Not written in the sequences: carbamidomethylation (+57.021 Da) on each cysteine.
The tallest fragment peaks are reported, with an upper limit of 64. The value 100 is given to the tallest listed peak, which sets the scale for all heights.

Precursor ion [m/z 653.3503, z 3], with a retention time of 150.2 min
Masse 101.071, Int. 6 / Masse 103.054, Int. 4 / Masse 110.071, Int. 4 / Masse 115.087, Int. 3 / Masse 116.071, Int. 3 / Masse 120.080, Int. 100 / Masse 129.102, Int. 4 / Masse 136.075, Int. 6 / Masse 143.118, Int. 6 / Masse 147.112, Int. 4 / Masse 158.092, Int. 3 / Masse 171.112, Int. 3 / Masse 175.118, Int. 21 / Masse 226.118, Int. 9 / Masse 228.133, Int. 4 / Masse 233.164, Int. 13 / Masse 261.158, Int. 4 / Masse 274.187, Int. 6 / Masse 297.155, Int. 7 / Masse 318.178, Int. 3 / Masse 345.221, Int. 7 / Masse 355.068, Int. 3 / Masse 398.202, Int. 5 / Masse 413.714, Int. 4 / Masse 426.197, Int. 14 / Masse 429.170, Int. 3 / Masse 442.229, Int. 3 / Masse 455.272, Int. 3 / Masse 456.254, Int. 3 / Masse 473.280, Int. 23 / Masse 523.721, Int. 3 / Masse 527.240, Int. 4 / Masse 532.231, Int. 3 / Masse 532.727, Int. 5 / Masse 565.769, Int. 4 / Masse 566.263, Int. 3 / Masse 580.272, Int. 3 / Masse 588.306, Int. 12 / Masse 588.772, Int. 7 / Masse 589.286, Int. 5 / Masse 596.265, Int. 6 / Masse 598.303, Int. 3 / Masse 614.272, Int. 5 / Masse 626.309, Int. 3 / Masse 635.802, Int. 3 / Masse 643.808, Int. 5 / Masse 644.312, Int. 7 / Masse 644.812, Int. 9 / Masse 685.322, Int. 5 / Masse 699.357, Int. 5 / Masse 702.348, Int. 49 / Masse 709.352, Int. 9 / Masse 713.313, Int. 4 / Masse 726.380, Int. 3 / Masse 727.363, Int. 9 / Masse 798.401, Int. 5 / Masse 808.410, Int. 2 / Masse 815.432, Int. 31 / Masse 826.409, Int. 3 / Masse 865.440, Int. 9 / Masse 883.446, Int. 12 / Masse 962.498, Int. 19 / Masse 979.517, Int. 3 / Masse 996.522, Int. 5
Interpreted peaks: y1 +R 175.12, y2 +V 274.19, y3 +A 345.22, y4 +Q 473.28, y5 +D 588.31, y6 +N 702.35, y7 +L 815.43, y8 +F 962.50, b4 398.20, b5 +E 527.24, b6 +S 614.27, b7 +L 727.36, b9 +VG 883.45, b10 +L 996.52, y1-NH3 158.09, y4-H2O 455.27, y4-NH3 456.25, y6-NH3 685.32, y7-NH3 798.40, b6-H2O 596.27, b7-H2O 709.35, b8-H2O 808.41, b9-H2O 865.44, b10-NH3 979.52, a2 171.11, int. PQ 226.12, int. LN 228.13, int. LF-CO 233.16, int. LF 261.16, int. PQA 297.16, int. GLF 318.18, int. PQAE 426.20, int. NDQA 429.17, int. PQAESL 626.31, imm(Q) 101.07, imm(F) 120.08
Top candidate: TPQAESLVGLFLNDQAVR
P(correct): 99%
Elemental formula: C86H140N24O28; Monoisotopic mass: 1957.0269 Da; Explained intensity: 78%; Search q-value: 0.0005; Order not shown by the fragments: T1-A4, V8-G9

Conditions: Protease used: trypsin. Peptides were fragmented with HCD and the spectra were recorded on Q Exactive.